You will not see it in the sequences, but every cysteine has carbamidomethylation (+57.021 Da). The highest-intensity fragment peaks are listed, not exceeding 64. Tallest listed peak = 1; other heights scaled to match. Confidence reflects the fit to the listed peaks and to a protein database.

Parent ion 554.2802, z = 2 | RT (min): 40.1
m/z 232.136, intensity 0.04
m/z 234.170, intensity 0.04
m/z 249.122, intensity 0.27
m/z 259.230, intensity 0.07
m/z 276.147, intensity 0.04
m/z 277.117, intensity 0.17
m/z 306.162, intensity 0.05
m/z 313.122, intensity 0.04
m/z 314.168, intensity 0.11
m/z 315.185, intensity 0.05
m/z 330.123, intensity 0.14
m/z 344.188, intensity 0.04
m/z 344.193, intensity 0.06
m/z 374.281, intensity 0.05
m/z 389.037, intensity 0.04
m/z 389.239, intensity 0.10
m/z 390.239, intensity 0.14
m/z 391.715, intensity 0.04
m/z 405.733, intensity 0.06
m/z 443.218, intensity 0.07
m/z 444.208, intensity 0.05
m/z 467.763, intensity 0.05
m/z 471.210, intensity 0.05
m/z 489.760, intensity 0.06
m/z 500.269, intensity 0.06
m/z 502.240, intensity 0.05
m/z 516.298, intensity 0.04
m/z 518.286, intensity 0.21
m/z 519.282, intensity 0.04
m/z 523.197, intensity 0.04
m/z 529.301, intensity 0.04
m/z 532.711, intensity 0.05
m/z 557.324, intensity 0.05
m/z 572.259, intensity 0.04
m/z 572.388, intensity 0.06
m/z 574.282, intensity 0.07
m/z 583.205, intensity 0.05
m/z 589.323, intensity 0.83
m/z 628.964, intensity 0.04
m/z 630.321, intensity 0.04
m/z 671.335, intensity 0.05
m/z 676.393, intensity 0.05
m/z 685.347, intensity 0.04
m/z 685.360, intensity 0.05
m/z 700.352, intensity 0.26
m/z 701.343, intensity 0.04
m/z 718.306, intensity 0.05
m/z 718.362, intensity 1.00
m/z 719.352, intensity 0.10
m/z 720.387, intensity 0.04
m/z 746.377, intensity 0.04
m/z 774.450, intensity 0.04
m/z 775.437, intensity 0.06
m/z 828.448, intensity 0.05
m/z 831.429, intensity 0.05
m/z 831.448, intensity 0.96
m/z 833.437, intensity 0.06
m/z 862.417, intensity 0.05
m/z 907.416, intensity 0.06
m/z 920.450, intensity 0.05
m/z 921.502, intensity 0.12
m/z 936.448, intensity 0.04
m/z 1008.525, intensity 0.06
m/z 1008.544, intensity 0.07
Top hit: EFLEAELEK
Reliability: firm, 99%
Mods: none
Formula: C50H78N10O18
Calculated monoisotopic mass: 1106.5496 Da
Precursor mass error: -3.3 ppm
Explained intensity: 59%
Bond coverage: 6 of 8
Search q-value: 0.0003
Observed mass: 1106.546 Da
Order taken from the database: L7-K9
Peak identities:
m/z 232.136, intensity 0.04, label ?
m/z 234.170, intensity 0.04, label ?
m/z 249.122, intensity 0.27, label a2
m/z 259.230, intensity 0.07, label ?
m/z 276.147, intensity 0.04, label ?
m/z 277.117, intensity 0.17, label b2
m/z 306.162, intensity 0.05, label ?
m/z 313.122, intensity 0.04, label ?
m/z 314.168, intensity 0.11, label internal-LEA
m/z 315.185, intensity 0.05, label ?
m/z 330.123, intensity 0.14, label ?
m/z 344.188, intensity 0.04, label ?
m/z 344.193, intensity 0.06, label ?
m/z 374.281, intensity 0.05, label ?
m/z 389.037, intensity 0.04, label ?
m/z 389.239, intensity 0.10, label y3
m/z 390.239, intensity 0.14, label ?
m/z 391.715, intensity 0.04, label ?
m/z 405.733, intensity 0.06, label ?
m/z 443.218, intensity 0.07, label ?
m/z 444.208, intensity 0.05, label ?
m/z 467.763, intensity 0.05, label ?
m/z 471.210, intensity 0.05, label ?
m/z 489.760, intensity 0.06, label y8^2+
m/z 500.269, intensity 0.06, label y4-H2O
m/z 502.240, intensity 0.05, label ?
m/z 516.298, intensity 0.04, label ?
m/z 518.286, intensity 0.21, label y4
m/z 519.282, intensity 0.04, label ?
m/z 523.197, intensity 0.04, label ?
m/z 529.301, intensity 0.04, label ?
m/z 532.711, intensity 0.05, label ?
m/z 557.324, intensity 0.05, label ?
m/z 572.259, intensity 0.04, label ?
m/z 572.388, intensity 0.06, label ?
m/z 574.282, intensity 0.07, label ?
m/z 583.205, intensity 0.05, label ?
m/z 589.323, intensity 0.83, label y5
m/z 628.964, intensity 0.04, label ?
m/z 630.321, intensity 0.04, label ?
m/z 671.335, intensity 0.05, label ?
m/z 676.393, intensity 0.05, label ?
m/z 685.347, intensity 0.04, label ?
m/z 685.360, intensity 0.05, label ?
m/z 700.352, intensity 0.26, label y6-H2O
m/z 701.343, intensity 0.04, label y6-NH3
m/z 718.306, intensity 0.05, label ?
m/z 718.362, intensity 1.00, label y6
m/z 719.352, intensity 0.10, label ?
m/z 720.387, intensity 0.04, label ?
m/z 746.377, intensity 0.04, label ?
m/z 774.450, intensity 0.04, label ?
m/z 775.437, intensity 0.06, label ?
m/z 828.448, intensity 0.05, label ?
m/z 831.429, intensity 0.05, label ?
m/z 831.448, intensity 0.96, label y7
m/z 833.437, intensity 0.06, label ?
m/z 862.417, intensity 0.05, label ?
m/z 907.416, intensity 0.06, label ?
m/z 920.450, intensity 0.05, label ?
m/z 921.502, intensity 0.12, label ?
m/z 936.448, intensity 0.04, label ?
m/z 1008.525, intensity 0.06, label ?
m/z 1008.544, intensity 0.07, label ?

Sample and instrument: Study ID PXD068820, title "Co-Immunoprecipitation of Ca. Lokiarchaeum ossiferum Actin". In terms of species, the sample is from Candidatus Lokiarchaeum ossiferum. Digested with trypsin. Acquired on timsTOF HT.